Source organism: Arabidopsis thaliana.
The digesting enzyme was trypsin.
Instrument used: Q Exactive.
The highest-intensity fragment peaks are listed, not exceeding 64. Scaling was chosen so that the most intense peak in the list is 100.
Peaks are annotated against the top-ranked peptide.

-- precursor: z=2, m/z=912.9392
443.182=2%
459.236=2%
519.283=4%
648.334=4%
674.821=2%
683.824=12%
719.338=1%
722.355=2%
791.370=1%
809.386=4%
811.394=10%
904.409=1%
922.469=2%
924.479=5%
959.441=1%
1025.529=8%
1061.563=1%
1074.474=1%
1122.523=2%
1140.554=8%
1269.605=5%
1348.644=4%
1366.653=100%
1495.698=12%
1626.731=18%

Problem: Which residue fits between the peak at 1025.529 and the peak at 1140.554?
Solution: The gap amounts to 115.025; the matching residue is aspartate (D) at residue mass 115.027.

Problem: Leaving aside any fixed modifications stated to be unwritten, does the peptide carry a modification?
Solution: No reportable modification.

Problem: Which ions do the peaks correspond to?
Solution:
519.283  y5
648.334  y6
811.394  y7
924.479  y8
1025.529  y9
1140.554  y10
1269.605  y11
1366.653  y12
683.824  y12²⁺
1495.698  y13
1626.731  y14
459.236  b4
1348.644  y12-H2O
674.821  y12-H2O²⁺

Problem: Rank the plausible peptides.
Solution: VVMEPEDTLYEGSISR (0.99)

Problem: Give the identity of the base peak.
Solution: The ion at m/z 1366.653 is y12, corresponding to the last 12 residues (PEDTLYEGSISR), charge 1+.

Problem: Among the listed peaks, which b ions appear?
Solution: b4.

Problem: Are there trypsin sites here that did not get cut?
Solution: Zero.

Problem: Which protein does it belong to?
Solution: Uncharacterized protein At2g34460, chloroplastic (At2g34460, Q8H124), residues 221 to 236.